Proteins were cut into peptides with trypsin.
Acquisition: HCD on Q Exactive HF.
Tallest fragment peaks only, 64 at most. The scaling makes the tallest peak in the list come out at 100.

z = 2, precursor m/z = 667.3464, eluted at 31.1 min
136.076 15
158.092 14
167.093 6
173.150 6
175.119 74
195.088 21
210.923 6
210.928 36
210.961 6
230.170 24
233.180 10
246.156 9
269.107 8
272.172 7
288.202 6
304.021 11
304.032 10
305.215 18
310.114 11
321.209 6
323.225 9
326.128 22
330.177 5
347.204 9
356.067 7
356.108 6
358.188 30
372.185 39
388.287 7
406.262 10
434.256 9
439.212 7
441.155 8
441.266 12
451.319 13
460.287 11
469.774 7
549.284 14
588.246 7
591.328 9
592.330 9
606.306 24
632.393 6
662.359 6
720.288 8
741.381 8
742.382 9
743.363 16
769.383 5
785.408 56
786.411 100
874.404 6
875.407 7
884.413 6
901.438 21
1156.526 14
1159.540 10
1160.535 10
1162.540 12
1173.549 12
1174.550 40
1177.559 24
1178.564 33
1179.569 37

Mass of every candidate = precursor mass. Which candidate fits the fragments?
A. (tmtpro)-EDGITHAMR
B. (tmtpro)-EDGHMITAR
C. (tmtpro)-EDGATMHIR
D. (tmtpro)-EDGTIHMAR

Option B. Matched b and y ions by option: 5 for A, 12 for B, 6 for C and 6 for D.

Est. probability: 99%
Marked peaks: [(175.119, "y1"), (785.408, "y7"), (372.185, "b4++"), (606.306, "b3"), (326.128, "internal-GHM"), (305.215, "intact tag"), (743.363, "b4"), (549.284, "b2"), (158.092, "y1-NH3"), (460.287, "y4"), (310.114, "internal-DGH"), (406.262, "a1"), (246.156, "y2"), (434.256, "b1"), (347.204, "y3"), (591.328, "y5"), (441.155, "internal-DGHM"), (875.407, "b5 13C"), (439.212, "internal-GHMI"), (874.404, "b5"), (330.177, "y3-NH3")]